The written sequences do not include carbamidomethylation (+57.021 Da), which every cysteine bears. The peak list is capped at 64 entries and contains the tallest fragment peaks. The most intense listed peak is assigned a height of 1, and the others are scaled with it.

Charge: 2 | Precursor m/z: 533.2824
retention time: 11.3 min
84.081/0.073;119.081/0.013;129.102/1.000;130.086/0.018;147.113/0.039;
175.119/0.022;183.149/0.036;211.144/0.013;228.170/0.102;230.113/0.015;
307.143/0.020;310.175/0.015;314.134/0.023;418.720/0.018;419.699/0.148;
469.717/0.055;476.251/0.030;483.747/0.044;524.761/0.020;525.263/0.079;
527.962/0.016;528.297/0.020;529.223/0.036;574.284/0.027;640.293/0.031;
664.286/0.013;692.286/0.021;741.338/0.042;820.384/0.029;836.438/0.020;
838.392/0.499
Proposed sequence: VKPTDSGAYK (confident)
Modifications: none; Formula: C47H76N12O16; Calculated mass: 1064.5502 Da; Cleavages seen: 7 of 9; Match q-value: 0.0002; Precursor neutral mass: 1064.550 Da
Fragment annotation: 84.08 imm(K-NH3), 129.10 y1-H2O, 130.09 y1-NH3, 147.11 y1, 211.14 b2-NH3, 228.17 b2, 310.18 y2, 314.13 PTD internal, 419.70 y8^2, 483.75 y9^2, 525.26 y5, 529.22 PTDSGA internal, 640.29 y6, 741.34 y7, 820.38 y8-H2O, 838.39 y8

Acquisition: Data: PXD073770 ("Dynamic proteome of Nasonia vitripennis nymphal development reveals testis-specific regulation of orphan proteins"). The sample was sourced from Nasonia vitripennis. Cleaved with trypsin. Recorded on Q Exactive HF.